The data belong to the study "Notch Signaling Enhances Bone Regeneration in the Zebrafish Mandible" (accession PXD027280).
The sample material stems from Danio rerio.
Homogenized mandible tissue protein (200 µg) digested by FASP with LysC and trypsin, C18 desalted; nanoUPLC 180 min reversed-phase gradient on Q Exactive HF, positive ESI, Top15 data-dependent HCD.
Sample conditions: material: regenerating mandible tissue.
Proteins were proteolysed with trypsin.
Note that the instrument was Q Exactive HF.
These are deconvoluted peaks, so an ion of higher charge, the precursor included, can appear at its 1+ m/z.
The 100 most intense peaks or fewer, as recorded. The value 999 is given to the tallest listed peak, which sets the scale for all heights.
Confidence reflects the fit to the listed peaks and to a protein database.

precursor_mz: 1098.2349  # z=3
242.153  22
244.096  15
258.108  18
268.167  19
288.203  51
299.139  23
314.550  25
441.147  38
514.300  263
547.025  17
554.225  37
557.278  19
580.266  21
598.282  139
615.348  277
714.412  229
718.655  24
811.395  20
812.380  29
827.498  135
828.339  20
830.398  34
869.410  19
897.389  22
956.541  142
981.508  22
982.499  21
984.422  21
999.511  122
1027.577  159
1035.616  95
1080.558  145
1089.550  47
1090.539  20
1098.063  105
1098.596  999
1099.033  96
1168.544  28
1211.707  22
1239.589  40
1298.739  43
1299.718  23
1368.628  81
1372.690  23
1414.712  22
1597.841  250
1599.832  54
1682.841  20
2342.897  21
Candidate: AQESQLTAGLVPLGSNEPSDSLAAEIVTPEIR
Chance of being right: 90%
Explained intensity: 52%
Source protein: Protein Hook homolog 3 isoform X1 (hook3, A0AC58JN28)
Residues: 467-498
Organism: Danio rerio
Precursor neutral mass: 3291.683 Da
Order not shown by the fragments: A1-L10, V11-E17, P18-D20, L22-A23, P29-E30, I31-R32
Assigned peaks:
288.203 → y2
514.300 → y4
615.348 → y5
714.412 → y6
827.498 → y7
956.541 → y8
1027.577 → y9
1211.707 → y11
1298.739 → y12
1597.841 → y15
999.511 → b10
1089.550 → y21-17^2
811.395 → b8-18
812.380 → b8-17
981.508 → b10-18
1080.558 → b11-18
258.108 → internal-QE
268.167 → internal-PLG
598.282 → internal-PLGSNE